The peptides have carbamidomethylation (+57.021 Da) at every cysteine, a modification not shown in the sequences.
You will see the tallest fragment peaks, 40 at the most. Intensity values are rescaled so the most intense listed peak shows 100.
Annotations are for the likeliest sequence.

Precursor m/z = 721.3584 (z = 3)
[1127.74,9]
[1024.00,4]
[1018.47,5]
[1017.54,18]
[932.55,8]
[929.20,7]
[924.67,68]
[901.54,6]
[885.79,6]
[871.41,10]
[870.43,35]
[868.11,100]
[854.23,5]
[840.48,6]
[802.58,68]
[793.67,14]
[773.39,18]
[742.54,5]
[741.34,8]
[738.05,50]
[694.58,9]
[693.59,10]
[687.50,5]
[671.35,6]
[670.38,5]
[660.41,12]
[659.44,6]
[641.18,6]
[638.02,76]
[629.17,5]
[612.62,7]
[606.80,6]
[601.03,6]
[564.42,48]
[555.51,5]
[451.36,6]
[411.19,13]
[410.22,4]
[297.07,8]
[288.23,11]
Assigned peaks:
288.23,y2 +IR
660.41,y5 +NT[Formyl]E
773.39,y6 +L
901.54,y7 +K
451.36,y7²⁺
1127.74,y9 +PE
564.42,y9²⁺
638.02,y10²⁺ +F
738.05,y12²⁺ +AE
802.58,y13²⁺ +E
868.11,y14²⁺ +M
924.67,y15²⁺ +I
1017.54,y16²⁺ +W
555.51,y9-H2O²⁺
693.59,y11-H2O²⁺
793.67,y13-H2O²⁺
297.07,b2-H2O
410.22,b3-H2O
411.19,b3-NH3
670.38,b5-H2O
671.35,b5-NH3
741.34,b6-H2O
870.43,b7-H2O
First choice: QWIMEAEFPEKLNT[Formyl]EIR
Probability: 85%
Mods: formylation on T14 | Calculated mass: 2161.0514 Da | Error: +0.9 ppm | Bonds covered: 11 of 16 | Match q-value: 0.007 | Measured neutral mass: 2161.053 Da

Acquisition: For digestion, trypsin was used. Expect fragment mass errors of up to 0.5 m/z.